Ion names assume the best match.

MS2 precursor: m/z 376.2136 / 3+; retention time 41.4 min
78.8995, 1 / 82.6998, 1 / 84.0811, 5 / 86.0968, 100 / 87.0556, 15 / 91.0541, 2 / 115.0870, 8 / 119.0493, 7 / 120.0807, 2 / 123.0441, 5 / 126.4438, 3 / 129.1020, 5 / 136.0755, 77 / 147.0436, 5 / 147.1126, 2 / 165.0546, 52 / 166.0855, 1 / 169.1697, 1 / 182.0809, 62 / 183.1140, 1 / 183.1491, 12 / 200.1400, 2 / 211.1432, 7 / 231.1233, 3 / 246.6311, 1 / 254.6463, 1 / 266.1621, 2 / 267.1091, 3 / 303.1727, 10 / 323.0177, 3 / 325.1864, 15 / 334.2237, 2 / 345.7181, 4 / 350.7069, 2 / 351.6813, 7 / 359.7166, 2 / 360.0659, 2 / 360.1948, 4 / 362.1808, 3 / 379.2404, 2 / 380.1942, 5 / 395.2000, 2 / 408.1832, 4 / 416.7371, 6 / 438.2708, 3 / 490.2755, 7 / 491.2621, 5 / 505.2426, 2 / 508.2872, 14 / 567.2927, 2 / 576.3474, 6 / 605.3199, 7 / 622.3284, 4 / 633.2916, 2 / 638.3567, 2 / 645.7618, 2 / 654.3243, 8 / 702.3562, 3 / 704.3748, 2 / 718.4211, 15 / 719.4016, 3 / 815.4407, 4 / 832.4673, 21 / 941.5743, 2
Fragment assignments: 182.08 = y1 +Y, 266.16 = b2 +KH, 395.20 = b3 +E, 508.29 = b4 +L, 254.65 = b4^2+, 303.17 = b5^2+ +P, 718.42 = b6 +I, 359.72 = b6^2+, 832.47 = b7 +N, 416.74 = b7^2+, 490.28 = b4-H2O, 491.26 = b4-NH3, 350.71 = b6-H2O^2+, 815.44 = b7-NH3, 183.15 = internal LP-CO, 211.14 = internal LP, 267.11 = internal HE, 325.19 = internal PIN, 362.18 = internal HEL-H2O, 380.19 = internal HEL, 438.27 = internal LPIN, 84.08 = K-NH3 immonium, 86.10 = L/I immonium, 87.06 = N immonium, 136.08 = Y immonium
Shortlist:
- KHELPINIY - firm, 99%
Modified residues: none | Molecular formula: C53H83N13O14 | Calculated monoisotopic mass: 1125.6182 Da | Error: +0.6 ppm | Bonds covered: 7 of 8 | Order taken from the database: K1-H2

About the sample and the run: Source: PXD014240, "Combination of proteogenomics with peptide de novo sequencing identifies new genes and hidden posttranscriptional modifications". The sample was sourced from Sordaria macrospora. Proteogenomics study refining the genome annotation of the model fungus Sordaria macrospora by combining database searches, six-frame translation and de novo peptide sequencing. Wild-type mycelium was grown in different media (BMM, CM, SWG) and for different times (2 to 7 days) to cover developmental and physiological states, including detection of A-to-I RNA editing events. Proteolytic enzyme: trypsin.